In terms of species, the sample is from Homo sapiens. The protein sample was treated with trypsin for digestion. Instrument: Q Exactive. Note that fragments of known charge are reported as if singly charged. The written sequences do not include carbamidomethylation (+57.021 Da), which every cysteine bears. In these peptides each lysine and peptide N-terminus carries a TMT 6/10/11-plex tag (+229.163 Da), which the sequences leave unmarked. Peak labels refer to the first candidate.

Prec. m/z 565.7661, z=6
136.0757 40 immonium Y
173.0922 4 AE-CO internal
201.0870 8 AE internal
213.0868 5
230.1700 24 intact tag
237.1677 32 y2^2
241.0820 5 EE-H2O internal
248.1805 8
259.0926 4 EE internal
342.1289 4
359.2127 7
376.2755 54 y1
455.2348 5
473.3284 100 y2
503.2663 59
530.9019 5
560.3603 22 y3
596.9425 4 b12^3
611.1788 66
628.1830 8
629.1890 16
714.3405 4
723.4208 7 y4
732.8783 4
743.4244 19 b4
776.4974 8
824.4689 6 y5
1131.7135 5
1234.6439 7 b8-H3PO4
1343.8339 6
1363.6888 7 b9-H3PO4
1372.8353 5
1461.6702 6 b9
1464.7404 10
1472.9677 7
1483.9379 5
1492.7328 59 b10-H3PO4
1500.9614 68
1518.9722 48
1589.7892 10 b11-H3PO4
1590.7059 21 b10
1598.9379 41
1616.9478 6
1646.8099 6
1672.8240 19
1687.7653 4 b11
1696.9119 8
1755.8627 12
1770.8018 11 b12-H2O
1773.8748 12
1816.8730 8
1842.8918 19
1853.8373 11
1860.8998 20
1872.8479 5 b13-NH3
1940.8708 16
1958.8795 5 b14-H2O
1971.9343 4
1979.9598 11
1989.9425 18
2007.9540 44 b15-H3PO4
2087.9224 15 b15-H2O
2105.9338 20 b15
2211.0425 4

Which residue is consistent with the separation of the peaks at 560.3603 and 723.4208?
The residue matching the gap of 163.0605 is tyrosine (Y), residue mass 163.0633.

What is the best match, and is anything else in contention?
IERDS[Phospho]REHEEPTTSEMAEETYSPK
How sure: 0.98
Also possible: none

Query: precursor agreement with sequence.
The calculated m/z is 565.7662, so the error is -0.2 ppm.

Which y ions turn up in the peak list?
y1, y2, y3, y4 and y5.